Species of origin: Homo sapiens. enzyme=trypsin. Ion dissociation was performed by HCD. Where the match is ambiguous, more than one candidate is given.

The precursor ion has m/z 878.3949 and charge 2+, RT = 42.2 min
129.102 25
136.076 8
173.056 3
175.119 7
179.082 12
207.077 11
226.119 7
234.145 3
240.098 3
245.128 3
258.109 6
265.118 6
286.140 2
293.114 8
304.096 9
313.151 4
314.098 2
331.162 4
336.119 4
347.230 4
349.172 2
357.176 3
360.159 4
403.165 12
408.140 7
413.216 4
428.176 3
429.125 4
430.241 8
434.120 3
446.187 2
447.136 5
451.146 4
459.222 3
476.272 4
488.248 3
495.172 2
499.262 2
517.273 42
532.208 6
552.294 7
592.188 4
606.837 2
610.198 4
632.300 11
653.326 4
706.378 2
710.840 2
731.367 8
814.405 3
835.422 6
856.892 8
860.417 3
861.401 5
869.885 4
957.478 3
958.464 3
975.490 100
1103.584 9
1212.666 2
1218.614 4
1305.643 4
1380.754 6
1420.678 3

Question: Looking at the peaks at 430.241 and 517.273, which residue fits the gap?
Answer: A residue mass of 87.032, that of serine (S), matches the observed gap of 87.032.

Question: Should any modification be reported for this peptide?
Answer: Yes. Modification(s): carbamylation on the N-terminus.

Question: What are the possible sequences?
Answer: (carb)-YEDSDKPFVDSPASR
Probability correct: 99%
Alternative assignments: -

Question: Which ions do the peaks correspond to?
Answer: y1 175.119; y4 430.241; y5 517.273; y6 632.300; y7 731.367; y9 975.490; y9(2+) 488.248; y10 1103.584; y10(2+) 552.294; y11 1218.614; y12 1305.643; y12(2+) 653.326; y13 1420.678; y13(2+) 710.840; b1 207.077; b2 336.119; b3 451.146; y4-NH3 413.216; y5-H2O 499.262; y9-H2O 957.478; y9-NH3 958.464; a1 179.082; prec-NH3(2+) 869.885; internal PF 245.128; internal SDK-H2O 313.151; internal SDK 331.162; internal DSDK 446.187; internal EDSD 447.136; internal PFVD 459.222; imm(Y) 136.076

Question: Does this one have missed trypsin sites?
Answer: No.